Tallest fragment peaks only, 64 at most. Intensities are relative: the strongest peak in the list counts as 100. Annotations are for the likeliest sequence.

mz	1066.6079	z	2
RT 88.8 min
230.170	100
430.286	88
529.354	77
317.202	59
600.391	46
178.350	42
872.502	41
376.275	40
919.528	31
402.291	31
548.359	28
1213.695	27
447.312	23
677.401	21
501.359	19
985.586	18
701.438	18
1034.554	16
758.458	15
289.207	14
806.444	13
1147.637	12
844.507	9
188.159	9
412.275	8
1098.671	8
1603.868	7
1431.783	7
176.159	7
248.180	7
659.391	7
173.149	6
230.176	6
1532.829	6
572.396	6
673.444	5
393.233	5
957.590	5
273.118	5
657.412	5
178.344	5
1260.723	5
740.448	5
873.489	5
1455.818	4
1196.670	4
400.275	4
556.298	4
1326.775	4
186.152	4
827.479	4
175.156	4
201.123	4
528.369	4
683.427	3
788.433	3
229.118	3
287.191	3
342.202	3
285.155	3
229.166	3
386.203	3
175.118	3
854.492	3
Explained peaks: 376.275 (y1 +K(tmt)), 447.312 (y2 +A), 548.359 (y3 +T), 677.401 (y4 +E), 806.444 (y5 +E), 919.528 (y6 +L), 1034.554 (y7 +D), 1147.637 (y8 +L), 1260.723 (y9 +L), 1431.783 (y11 +GN), 1532.829 (y12 +T), 1603.868 (y13 +A), 317.202 (b1 +(tmt)-S), 430.286 (b2 +L), 529.354 (b3 +V), 600.391 (b4 +A), 701.438 (b5 +T), 758.458 (b6 +G), 872.502 (b7 +N), 985.586 (b8 +L), 1098.671 (b9 +L), 1213.695 (b10 +D), 1326.775 (b11 +L), 1455.818 (b12 +E), 659.391 (y4-18), 788.433 (y5-18), 412.275 (b2-18), 683.427 (b5-18), 740.448 (b6-18), 854.492 (b7-18), 1196.670 (b10-17), 289.207 (a1), 402.291 (a2), 501.359 (a3), 572.396 (a4), 673.444 (a5), 844.507 (a7), 957.590 (a8), 201.123 (internal LD-28), 229.118 (internal LD), 273.118 (internal TGN), 285.155 (internal GNL), 342.202 (internal LLD), 386.203 (internal TGNL), 230.170 (whole tag)
Proposed sequence: (tmt)-SLVATGNLLDLEETAK(tmt) (firm, 99%)
Modifications: a TMT 6/10/11-plex tag on the N-terminus and a TMT 6/10/11-plex tag on K16 | Calculated monoisotopic mass: 2131.2142 Da | Precursor error: -6.1 ppm | Cleavages seen: 15 of 15 | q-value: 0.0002 | Source protein: Low density lipoprotein receptor adapter protein 1 (LDLRAP1, Q5SW96) | Position in protein: 205-220 | Measured neutral mass: 2131.201 Da | Order not shown by the fragments: none

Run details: Species listed for the study: Homo sapiens and Mus musculus. Sample conditions: material: patient-derived xenograft tumor; clinical group: ER-positive breast cancer; fraction: 04. Proteolysis: trypsin. Acquired on LTQ Orbitrap with HCD.